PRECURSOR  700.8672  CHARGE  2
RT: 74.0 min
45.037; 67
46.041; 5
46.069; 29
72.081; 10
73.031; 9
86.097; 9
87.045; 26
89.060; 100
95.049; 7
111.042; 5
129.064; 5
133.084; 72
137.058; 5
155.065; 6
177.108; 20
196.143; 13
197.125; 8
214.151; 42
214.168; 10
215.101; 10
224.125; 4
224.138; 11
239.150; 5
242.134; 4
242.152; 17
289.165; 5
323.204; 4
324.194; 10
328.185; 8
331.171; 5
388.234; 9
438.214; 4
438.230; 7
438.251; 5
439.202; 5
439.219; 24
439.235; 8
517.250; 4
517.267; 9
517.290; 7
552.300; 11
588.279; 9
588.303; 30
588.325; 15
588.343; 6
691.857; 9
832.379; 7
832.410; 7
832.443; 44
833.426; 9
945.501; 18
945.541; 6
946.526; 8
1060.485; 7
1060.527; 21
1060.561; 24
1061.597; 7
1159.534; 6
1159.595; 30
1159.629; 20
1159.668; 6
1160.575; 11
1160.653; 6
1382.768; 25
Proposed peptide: QIVDLMLAEVNR
Match confidence: 99%
Other contenders: none close
Molecular formula: C60H105N17O19S
Theoretical neutral mass: 1399.7493 Da
Explained intensity: 26%
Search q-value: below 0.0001
Protein match: ATPase AAA-2 domain protein (Lreu_0045, A5VHJ7)
Measured neutral mass: 1399.720 Da
Identified fragments:
ion	m/z
y7	832.443
b4-NH3	439.219
y9	1060.561
y10	1159.629
b2	242.152
y5	588.325
b5-NH3	552.300
b2-H2O	224.138
imm(V)	72.081
b3-NH3	324.194
y4	517.267
y3	388.234
imm(L/I)	86.097
IVD internal	328.185
b4-H2O	438.230
y8	945.541
y2	289.165
b3-H2O	323.204

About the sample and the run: Recorded for this sample: organism: Lactobacillus reuteri; strain: ATCC 23272; material: cell pellet; time: 60 h growth; medium: MRS broth, anaerobic. Digestion: trypsin. Instrument for these spectra: TripleTOF 5600.